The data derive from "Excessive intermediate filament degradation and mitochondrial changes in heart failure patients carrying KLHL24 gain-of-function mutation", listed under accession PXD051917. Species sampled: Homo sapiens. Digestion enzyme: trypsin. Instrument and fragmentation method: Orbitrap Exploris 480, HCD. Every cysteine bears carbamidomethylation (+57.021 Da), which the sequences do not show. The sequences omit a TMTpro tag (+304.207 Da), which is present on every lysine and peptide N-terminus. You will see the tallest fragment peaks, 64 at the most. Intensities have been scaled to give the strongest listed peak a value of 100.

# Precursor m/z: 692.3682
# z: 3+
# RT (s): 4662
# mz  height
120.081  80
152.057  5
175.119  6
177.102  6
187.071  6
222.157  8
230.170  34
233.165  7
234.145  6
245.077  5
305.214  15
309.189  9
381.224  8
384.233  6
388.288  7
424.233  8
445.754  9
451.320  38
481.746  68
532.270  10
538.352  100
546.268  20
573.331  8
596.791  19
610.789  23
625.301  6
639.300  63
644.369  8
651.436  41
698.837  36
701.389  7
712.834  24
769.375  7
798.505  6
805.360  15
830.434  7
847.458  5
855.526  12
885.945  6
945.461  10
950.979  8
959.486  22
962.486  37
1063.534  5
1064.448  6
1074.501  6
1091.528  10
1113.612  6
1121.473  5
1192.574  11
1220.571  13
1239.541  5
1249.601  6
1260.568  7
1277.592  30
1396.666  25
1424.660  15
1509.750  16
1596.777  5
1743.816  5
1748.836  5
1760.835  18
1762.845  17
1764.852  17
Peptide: REAGEDEEGFLSK
Match probability: 99%
Modified residues: only the fixed ones | Chemical formula: C77[13C]14H145N19[15N]4O31 | Calculated monoisotopic mass: 2074.0828 Da | Precursor error: -0.0 ppm | Protein: DnaJ homolog subfamily A member 3, mitochondrial (DNAJA3, Q96EY1) | Order not fixed by the main ion series: R1-E5
Annotation: [(538.35, "y2"), (120.08, "immonium F"), (481.75, "b6^2+"), (639.30, "b9^2+"), (651.44, "y3"), (451.32, "y1"), (962.49, "b6"), (1277.59, "b9"), (1396.67, "a10"), (712.83, "b10^2+"), (610.79, "b8^2+"), (546.27, "b7^2+"), (1424.66, "b10"), (305.21, "intact tag"), (1220.57, "b8"), (855.53, "y5"), (1192.57, "a8"), (1091.53, "b7"), (945.46, "b6-NH3"), (573.33, "b2-NH3"), (644.37, "b3-NH3"), (424.23, "b5^2+"), (701.39, "b4-NH3"), (830.43, "b5-NH3"), (769.38, "b11^2+"), (1260.57, "b9-NH3"), (798.51, "y4"), (1249.60, "a9"), (187.07, "int GE"), (1074.50, "b7-NH3"), (1113.61, "y7"), (245.08, "int ED"), (847.46, "b5"), (1063.53, "a7"), (1596.78, "y12-H2O")]